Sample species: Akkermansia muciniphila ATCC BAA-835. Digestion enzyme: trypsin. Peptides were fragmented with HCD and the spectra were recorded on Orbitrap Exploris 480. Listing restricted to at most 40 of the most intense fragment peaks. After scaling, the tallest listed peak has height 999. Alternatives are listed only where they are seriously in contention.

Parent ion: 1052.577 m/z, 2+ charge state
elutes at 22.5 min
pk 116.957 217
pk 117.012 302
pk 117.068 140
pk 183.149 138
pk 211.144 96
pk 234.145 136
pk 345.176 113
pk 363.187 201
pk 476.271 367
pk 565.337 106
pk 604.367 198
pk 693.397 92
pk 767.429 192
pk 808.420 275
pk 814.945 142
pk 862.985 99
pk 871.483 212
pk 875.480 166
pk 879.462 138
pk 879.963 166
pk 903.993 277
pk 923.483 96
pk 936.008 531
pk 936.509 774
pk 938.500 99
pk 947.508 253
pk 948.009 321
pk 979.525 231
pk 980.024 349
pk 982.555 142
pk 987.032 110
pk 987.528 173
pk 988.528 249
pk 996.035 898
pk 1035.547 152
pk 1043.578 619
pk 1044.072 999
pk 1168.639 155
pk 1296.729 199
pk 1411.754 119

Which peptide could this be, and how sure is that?
1. IPSGPIQDKWSKYKLESK | firm

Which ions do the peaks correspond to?
p-NH3^2 (1044.072); y17^2 (996.035); b9 (936.509); p-H2O^2 (1043.578); b16^2 (936.008); y4 (476.271); b17^2+i (980.024); y16^2+i (948.009); y15^2 (903.993); b8 (808.420); y16^2 (947.508); b17^2 (979.525); b15^2 (871.483); y3 (363.187); y10 (1296.729); y5 (604.367); y6 (767.429); y17-NH3^2 (987.528); y14^2 (875.480); y9 (1168.639); y8 (982.555); b14^2 (814.945); a2 (183.149); y2 (234.145); y11 (1411.754); y3-H2O (345.176); y17-H2O^2 (987.032); b6 (565.337); y16-H2O^2 (938.500); b2 (211.144); b7 (693.397)

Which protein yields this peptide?
succinate dehydrogenase (Amuc_0985, B2UQS9), residues 15 to 32.

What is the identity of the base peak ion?
The signal at m/z 1044.072 is annotated p-NH3^2: the whole peptide after loss of ammonia.

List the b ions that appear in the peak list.
b2, b6, b7, b8, b9, b14, b15, b16 and b17.

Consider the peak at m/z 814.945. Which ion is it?
At m/z 814.945: b14^2, corresponding to the first 14 residues (IPSGPIQDKWSKYK), charge 2+.